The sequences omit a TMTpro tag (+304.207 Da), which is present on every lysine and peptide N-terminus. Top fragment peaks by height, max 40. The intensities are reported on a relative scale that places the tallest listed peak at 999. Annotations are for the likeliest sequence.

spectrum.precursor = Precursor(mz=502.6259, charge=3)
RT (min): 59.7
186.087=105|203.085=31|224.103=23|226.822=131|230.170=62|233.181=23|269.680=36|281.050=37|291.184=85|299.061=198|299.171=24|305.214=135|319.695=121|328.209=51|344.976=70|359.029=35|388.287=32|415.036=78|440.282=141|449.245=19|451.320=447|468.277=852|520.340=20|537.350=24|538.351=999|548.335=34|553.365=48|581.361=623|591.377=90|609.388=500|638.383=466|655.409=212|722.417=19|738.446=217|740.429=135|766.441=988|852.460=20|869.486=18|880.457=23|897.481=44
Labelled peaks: 451.32 [y1 +K] | 538.35 [y2 +S] | 269.68 [y2++] | 609.39 [y3 +A] | 740.43 [y4 +M] | 468.28 [b1 +Y] | 581.36 [b2 +L] | 638.38 [b3 +G] | 766.44 [b4 +Q] | 897.48 [b5 +M] | 520.34 [y2-H2O] | 591.38 [y3-H2O] | 722.42 [y4-H2O] | 880.46 [b5-NH3] | 440.28 [a1] | 553.37 [a2] | 738.45 [a4] | 869.49 [a5] | 186.09 [internal GQ] | 203.09 [internal MA] | 299.17 [internal LGQ] | 305.21 [intact tag]
Leading candidate: YLGQMASK [0.99]
Mods: only the fixed ones | Calculated mass: 1504.8569 Da | Cleavages seen: 7 of 7 | Taxon: Bdellovibrio bacteriovorus | Measured neutral mass: 1504.856 Da

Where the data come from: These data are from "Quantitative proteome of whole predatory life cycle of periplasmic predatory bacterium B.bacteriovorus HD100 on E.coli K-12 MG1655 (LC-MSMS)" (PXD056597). Organism: Bdellovibrio bacteriovorus HD100. Experimental condition: strain: HD100 and K-12 MG1655; material: cell pellet; genotype: wild type; medium: Ca/HEPES buffer. The peptides come from proteins digested with trypsin. MS used: Orbitrap Fusion Lumos.